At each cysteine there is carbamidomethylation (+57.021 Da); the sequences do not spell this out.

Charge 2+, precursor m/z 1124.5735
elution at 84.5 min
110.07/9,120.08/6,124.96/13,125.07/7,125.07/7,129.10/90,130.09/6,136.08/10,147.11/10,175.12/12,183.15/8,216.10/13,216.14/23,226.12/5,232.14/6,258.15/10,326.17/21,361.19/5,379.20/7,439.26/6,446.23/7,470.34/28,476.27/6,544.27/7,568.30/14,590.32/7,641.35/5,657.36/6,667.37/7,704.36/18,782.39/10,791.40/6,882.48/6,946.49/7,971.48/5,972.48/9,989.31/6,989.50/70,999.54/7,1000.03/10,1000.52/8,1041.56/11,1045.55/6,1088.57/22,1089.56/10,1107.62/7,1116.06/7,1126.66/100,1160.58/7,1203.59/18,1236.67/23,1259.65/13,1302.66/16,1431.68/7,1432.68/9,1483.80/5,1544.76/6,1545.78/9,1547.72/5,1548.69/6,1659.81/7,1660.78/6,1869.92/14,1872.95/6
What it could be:
- YSKPLDLEVDVPTSNNSIEK [99%]
Calculated mass: 2247.1271 Da
Share of listed intensity explained: 55%
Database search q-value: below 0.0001
Organism: Candida albicans
Observed mass: 2247.132 Da
Assigned peaks:
| m/z | ion |
|---|---|
| 129.10 | y1-18 |
| 989.50 | y9 |
| 1088.57 | y10 |
| 326.17 | int PLD |
| 704.36 | b6 |
| 1203.59 | y11 |
| 1302.66 | y12 |
| 568.30 | int PLDLE |
| 1869.92 | y17 |
| 1259.65 | b11 |
| 1000.03 | y18(2+)+i |
| 258.15 | y2-18 |
| 136.08 | Imm-Y |
| 147.11 | y1 |
| 972.48 | y9-17 |
| 1432.68 | y13+i |
| 379.20 | b3 |
| 1431.68 | y13 |
| 1659.81 | y15 |
| 1116.06 | precursor-17(2+) |
| 946.49 | b8 |
| 667.37 | int PLDLEV |
| 999.54 | y18(2+) |
| 590.32 | y5 |
| 1160.58 | b10 |
| 1045.55 | b9 |
| 439.26 | int PLDL |
| 791.40 | y7 |
| 476.27 | y4 |
| 130.09 | y1-17 |
| 1544.76 | b14 |
| 361.19 | b3-18 |
| 971.48 | y9-18 |

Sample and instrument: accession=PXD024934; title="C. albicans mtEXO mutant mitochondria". Sample origin: Candida albicans. Recorded for this sample: material: isolated mitochondria; extract: FASP trypsin digest. Proteins were digested with trypsin. How were the spectra acquired? On LTQ Orbitrap Elite, using HCD.